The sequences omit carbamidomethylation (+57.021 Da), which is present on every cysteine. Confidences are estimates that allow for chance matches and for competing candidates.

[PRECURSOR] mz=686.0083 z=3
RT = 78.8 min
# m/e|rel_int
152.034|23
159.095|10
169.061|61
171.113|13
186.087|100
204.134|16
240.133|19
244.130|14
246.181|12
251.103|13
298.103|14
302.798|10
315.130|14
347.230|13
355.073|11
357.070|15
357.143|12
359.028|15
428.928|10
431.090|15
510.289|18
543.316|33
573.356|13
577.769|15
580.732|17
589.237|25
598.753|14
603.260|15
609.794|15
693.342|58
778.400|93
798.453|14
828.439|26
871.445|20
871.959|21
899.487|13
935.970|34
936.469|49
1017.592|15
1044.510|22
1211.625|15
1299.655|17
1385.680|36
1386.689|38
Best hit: GQESVGISSSDEKEIYTVK 90%
PTMs: none
Formula: C87H142N22O35
Monoisotopic mass: 2055.0008 Da
Precursor mass error: +1.1 ppm
Share of listed intensity explained: 58%
Bond coverage: 8 of 18
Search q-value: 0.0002
Annotated peaks: b2-NH3 169.06, int(GI) 171.11, b2 186.09, int(SVG) 244.13, y2 246.18, b3-NH3 298.10, b3 315.13, y3 347.23, y4 510.29, y12++ 693.34, y14++ 778.40, y16++ 871.45, y17++ 935.97, y17++ iso1 936.47, y10 1211.63, y12 1385.68, y12 iso1 1386.69

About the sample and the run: Material from Aquifex aeolicus was analysed. Conditions of this sample: strain: VF5; material: cells; medium: SME mineral medium with H2/CO2 and thiosulfate; time: late exponential phase; extract: soluble fraction. Cleaved with trypsin. The spectra come from Q Exactive, and fragmentation was by HCD.